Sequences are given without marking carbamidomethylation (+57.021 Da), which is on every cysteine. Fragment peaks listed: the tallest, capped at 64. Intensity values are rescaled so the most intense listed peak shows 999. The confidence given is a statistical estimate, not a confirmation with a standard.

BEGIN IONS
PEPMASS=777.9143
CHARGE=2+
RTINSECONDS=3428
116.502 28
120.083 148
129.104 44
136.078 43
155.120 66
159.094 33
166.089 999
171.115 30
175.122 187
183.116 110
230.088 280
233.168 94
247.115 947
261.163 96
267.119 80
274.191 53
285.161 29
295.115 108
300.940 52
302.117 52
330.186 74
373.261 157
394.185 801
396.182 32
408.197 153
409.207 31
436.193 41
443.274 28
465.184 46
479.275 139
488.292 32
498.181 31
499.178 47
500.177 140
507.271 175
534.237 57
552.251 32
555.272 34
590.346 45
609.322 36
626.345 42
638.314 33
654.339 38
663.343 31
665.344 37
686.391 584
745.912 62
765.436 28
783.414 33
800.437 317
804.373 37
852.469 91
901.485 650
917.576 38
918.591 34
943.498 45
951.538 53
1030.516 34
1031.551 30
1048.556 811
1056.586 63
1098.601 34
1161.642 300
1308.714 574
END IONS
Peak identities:
120.083  immonium F
175.122  y1+
183.116  b2-CH4SO+
233.168  internal FL-CO
247.115  b2+
261.163  internal FL
267.119  internal M[Oxidation]F-CO
274.191  y2+
295.115  internal M[Oxidation]F
330.186  b3-CH4SO+
373.261  y3+
394.185  b3+
443.274  b4-CH4SO+
479.275  a4+
488.292  y4+
507.271  b4+
555.272  internal M[Oxidation]FLF
590.346  b5-CH4SO+
626.345  a5+
654.339  b5+
686.391  y6+
745.912  p-CH4SO++
783.414  y7-NH3+
800.437  y7+
901.485  y8+
1048.556  y9+
1161.642  y10+
1308.714  y11+
Peptide call: VM[Oxidation]FLFTNPTDVVR
Reliability: secure, 99%
Theoretical neutral mass: 1553.7912 Da; Precursor error: +14.7 ppm; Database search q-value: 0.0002; Protein match: Fructose-specific PTS enzymes: IIB component (levE, A0A2X0QLZ7); Residues the ladder does not order: V1-M2, P8-T9

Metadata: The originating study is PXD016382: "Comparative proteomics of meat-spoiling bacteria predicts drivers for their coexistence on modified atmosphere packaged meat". Conditions of this sample: material: bacterial cells; medium: meat simulation medium; time: exponential growth phase. The proteins had been digested by trypsin. Setup: Q Exactive HF-X, HCD.